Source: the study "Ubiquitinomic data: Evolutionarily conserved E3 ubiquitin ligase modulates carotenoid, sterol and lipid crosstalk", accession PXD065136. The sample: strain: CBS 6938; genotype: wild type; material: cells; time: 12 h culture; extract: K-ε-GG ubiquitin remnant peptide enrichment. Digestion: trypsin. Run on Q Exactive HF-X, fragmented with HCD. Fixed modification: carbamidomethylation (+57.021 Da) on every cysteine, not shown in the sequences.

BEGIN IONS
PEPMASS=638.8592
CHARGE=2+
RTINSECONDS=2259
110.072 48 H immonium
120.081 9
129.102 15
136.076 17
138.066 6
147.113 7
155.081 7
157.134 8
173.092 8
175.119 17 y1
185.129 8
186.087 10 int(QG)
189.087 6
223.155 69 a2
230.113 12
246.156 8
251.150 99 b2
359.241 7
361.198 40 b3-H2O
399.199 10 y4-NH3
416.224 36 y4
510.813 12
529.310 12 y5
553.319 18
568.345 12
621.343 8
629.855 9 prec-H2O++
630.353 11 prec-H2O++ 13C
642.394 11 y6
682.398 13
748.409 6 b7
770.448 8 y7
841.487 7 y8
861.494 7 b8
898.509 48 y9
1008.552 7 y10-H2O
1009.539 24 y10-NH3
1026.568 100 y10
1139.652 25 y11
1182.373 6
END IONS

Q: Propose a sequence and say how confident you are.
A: HLQGAQILPSGR, very high

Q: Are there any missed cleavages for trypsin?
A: Missed sites: 0.

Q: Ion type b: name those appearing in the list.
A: b2, b7 and b8.